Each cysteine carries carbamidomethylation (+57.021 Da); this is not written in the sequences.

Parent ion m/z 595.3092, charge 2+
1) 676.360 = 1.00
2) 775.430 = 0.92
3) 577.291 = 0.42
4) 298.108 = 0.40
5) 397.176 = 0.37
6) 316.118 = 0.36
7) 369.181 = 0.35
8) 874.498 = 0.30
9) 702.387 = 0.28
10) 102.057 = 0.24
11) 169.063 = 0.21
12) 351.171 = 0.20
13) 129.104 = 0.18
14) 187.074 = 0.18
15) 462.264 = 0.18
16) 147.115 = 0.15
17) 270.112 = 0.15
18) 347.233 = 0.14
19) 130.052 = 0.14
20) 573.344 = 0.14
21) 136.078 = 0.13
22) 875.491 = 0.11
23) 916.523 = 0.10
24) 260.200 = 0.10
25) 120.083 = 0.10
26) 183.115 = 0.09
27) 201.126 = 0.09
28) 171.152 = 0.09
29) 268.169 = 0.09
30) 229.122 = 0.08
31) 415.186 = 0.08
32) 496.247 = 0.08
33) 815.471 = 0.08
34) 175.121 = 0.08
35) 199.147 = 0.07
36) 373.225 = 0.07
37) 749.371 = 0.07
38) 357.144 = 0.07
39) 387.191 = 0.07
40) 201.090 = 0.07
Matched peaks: 102.057 is a1, 129.104 is y1-18, 147.115 is y1, 169.063 is b2-18, 171.152 is internal VV-28, 183.115 is internal SL-18, 187.074 is b2, 199.147 is internal VV, 201.126 is internal SL, 229.122 is internal EV, 260.200 is y2, 298.108 is b3-18, 316.118 is b3, 347.233 is y3, 387.191 is a4, 397.176 is b4-18, 415.186 is b4, 462.264 is y4, 496.247 is b5-18, 577.291 is y5, 676.360 is y6, 775.430 is y7, 874.498 is y8
Candidates:
1. EGEVVVDDSLK: confident
Mods: none; Elemental formula: C50H84N12O21; Calculated monoisotopic mass: 1188.5874 Da; Precursor error: +13.8 ppm; Intensity explained: 72%; Bonds covered: 9 of 10; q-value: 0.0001; Source protein: Putative hemin transport system permease protein HrtB (RAK27_12805, A0AAW9K1C8); Taxon: Carnobacterium maltaromaticum

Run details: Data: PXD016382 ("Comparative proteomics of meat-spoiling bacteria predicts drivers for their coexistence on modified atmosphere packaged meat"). Sample details: material: bacterial cells; medium: meat simulation medium; time: exponential growth phase. Proteins were digested with trypsin. Instrument used: Q Exactive HF-X. Fragmentation used: HCD.